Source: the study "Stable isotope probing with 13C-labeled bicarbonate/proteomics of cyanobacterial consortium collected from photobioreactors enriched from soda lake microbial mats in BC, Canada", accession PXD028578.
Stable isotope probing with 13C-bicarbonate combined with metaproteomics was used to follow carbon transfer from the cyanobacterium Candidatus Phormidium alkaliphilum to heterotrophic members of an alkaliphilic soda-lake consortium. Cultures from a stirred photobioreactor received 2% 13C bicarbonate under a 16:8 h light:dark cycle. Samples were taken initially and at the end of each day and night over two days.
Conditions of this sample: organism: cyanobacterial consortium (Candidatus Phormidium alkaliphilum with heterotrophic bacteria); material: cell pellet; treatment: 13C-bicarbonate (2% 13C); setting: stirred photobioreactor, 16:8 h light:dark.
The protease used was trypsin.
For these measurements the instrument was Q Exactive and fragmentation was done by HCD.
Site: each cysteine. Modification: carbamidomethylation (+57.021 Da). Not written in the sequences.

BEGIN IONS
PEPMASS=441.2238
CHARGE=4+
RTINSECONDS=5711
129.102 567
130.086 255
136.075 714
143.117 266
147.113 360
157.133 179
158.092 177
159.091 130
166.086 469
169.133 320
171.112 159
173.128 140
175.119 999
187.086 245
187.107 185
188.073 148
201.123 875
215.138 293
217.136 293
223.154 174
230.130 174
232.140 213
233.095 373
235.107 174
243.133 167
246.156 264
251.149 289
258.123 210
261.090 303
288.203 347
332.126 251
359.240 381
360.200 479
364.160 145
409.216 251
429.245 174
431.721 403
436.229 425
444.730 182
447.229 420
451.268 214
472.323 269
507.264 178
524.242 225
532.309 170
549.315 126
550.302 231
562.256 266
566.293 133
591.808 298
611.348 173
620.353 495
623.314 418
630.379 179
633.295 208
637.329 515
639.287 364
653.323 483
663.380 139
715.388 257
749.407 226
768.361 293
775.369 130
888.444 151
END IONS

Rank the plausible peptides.
1. M(+15.99)KTPLTEAVAAADSQGR - secure

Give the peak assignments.
y1	175.119
y3	360.200
y4	447.229
b12-H2O(2+)	591.808
y5	562.256
b7(2+)	409.216
y2	232.140
b2-H2O	258.123
y6	633.295
b8(2+)	444.730
y1-NH3	158.092
b8	888.444
y8	775.369

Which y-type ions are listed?
y1, y2, y3, y4, y5, y6 and y8.